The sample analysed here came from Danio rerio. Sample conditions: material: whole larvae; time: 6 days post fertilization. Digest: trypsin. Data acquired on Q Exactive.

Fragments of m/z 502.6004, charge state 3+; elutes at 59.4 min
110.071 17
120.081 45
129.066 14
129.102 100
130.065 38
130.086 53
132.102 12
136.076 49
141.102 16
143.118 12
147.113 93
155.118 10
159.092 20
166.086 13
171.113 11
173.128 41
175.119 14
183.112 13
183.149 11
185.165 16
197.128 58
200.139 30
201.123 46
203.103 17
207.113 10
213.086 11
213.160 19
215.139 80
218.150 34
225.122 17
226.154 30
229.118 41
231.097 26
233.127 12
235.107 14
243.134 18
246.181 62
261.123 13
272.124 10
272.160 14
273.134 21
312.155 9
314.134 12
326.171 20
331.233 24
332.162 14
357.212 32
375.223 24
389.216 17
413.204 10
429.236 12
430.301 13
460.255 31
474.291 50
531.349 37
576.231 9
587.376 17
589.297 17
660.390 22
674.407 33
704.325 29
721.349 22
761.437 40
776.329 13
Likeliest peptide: KPYAEDQSLVEVK
Match confidence: very strong, 99%
PTMs: none | Formula: C67H108N16O23 | Calculated mass: 1504.7773 Da | Error: +1.4 ppm | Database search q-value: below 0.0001 | Protein match: Aminopeptidase (npepps, A0A8M1NSE3) | Position in protein: 177-189 | Species: Danio rerio | Measured neutral mass: 1504.779 Da
Matched peaks:
129.102,y(1)-H2O+
130.086,y(1)-NH3+
136.076,imm. Y
147.113,y(1)+
226.154,b(2)+
246.181,y(2)+
332.162,int PYA
357.212,y(3)-H2O+
375.223,y(3)+
389.216,b(3)+
429.236,int SLVE
460.255,b(4)+
474.291,y(4)+
576.231,int PYAED
587.376,y(5)+
589.297,b(5)+
674.407,y(6)+
704.325,b(6)+